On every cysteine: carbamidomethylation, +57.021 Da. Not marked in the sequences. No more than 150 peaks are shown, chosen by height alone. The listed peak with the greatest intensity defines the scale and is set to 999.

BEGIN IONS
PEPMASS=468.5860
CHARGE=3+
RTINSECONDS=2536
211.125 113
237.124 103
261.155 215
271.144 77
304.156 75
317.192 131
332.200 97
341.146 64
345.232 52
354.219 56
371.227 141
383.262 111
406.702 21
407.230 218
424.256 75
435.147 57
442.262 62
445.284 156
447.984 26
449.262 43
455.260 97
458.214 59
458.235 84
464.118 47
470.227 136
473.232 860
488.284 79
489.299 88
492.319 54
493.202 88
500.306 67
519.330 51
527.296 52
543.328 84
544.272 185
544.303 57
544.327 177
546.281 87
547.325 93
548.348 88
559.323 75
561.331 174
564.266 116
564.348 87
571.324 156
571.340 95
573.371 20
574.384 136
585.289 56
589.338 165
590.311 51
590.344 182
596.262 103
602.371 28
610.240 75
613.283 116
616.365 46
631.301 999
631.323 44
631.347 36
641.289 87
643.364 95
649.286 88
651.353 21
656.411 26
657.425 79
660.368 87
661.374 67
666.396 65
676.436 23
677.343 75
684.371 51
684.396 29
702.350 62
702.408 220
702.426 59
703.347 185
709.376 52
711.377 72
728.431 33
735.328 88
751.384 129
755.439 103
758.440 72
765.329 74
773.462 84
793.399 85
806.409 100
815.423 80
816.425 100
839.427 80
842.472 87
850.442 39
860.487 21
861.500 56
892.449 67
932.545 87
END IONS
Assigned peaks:
261.155 → y2 +NK
473.232 → y4 +PD
237.124 → y4++
544.272 → y5 +A
631.301 → y6 +S
702.350 → y7 +A
815.423 → y8 +L
589.338 → b5
702.426 → b6 +L
773.462 → b7 +A
860.487 → b8 +S
613.283 → y6-H2O
458.235 → b4-H2O
571.324 → b5-H2O
684.396 → b6-H2O
755.439 → b7-H2O
842.472 → b8-H2O
332.200 → internal-AFL
445.284 → internal-AFLL
Peptide call: EKAFLLASAPDNK - probable
Mods: none; Formula: C63H102N16O20; Monoisotopic mass: 1402.7456 Da; Precursor error: -6.7 ppm; Share of listed intensity explained: 37%; Source protein: Iron complex outermembrane recepter protein (SAMN05444388_105210, A0A1M5P2F0); Organism: Flavobacterium johnsoniae; Precursor neutral mass: 1402.736 Da; Order taken from the database: E1-L5, P10-D11, N12-K13

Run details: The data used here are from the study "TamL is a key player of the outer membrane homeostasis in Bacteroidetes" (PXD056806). In terms of species, the sample is from Flavobacterium johnsoniae. Sample details: medium: CYE medium. Peptides were produced with trypsin as the protease. The data come from timsTOF Pro.